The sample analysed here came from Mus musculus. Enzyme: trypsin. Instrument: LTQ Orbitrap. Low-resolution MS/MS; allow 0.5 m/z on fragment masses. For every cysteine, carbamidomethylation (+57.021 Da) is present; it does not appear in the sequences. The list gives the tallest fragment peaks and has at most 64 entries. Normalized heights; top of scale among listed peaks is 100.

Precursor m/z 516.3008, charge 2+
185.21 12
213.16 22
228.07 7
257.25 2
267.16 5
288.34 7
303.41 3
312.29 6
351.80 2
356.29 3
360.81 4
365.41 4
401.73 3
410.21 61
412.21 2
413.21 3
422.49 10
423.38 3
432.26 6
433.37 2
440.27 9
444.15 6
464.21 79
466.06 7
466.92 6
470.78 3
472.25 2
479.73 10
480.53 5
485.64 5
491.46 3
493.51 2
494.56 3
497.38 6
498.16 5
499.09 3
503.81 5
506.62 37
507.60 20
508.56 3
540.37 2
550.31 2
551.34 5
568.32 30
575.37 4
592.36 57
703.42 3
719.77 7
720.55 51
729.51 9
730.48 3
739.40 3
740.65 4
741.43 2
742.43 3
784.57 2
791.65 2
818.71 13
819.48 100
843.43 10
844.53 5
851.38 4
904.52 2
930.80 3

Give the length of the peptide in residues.
Length: 9 residues.

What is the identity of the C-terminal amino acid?
The residue is arginine (R).

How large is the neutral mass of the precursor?
Evaluating 2 × (m/z − 1.00728) gives 1030.587 Da.

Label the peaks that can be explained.
mz,ion
464.21,y4
592.36,y5
720.55,y6
819.48,y7
410.21,y7++
213.16,b2
312.29,b3
440.27,b4
568.32,b5
851.38,b8
575.37,y5-NH3
703.42,y6-NH3
550.31,b5-H2O
551.34,b5-NH3
185.21,a2
540.37,a5

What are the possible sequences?
VIVQQPGER(+6.02)
ID confidence: very strong, 99%
Next best: n/a

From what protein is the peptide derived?
Unconventional myosin-Id (Myo1d, Q5SYD0), residues 191 to 199.

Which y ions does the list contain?
y4, y5, y6 and y7.